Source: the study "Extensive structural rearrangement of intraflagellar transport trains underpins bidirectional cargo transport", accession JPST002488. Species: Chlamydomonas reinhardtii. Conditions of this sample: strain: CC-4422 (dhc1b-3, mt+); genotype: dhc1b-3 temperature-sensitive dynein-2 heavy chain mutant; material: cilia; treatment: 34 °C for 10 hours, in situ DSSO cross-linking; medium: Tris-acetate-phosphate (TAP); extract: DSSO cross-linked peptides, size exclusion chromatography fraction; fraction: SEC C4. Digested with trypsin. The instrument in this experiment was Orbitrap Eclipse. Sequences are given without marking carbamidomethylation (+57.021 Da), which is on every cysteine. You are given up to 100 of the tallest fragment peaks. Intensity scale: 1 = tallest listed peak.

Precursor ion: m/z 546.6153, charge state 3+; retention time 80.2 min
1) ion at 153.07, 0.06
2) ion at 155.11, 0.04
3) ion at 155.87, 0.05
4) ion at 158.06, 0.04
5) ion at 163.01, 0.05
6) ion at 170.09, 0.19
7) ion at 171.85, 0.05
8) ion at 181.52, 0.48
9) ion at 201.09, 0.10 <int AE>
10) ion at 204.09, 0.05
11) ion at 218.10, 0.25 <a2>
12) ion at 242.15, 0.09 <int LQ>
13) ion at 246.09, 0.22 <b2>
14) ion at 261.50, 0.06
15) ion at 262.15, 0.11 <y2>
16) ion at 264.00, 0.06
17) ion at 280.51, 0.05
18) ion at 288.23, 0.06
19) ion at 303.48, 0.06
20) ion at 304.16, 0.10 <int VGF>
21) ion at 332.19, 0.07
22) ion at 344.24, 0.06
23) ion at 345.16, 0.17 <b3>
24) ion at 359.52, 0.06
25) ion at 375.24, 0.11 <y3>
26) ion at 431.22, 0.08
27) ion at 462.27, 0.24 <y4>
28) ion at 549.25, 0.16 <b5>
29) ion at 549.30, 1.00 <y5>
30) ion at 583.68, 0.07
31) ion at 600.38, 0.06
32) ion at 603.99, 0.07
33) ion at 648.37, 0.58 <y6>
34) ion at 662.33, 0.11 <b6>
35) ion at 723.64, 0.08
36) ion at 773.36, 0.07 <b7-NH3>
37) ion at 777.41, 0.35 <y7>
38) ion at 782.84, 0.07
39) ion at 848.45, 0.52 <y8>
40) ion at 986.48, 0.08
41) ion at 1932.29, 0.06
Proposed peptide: NMVGFLQAEVSSLSR - 99%
PTMs: none | Elemental formula: C70H116N20O23S | Theoretical neutral mass: 1636.8243 Da | Intensity explained: 67% | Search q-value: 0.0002 | Organism: Chlamydomonas reinhardtii | Neutral mass: 1636.824 Da | Order not fixed by the main ion series: N1-M2, G4-F5, S14-R15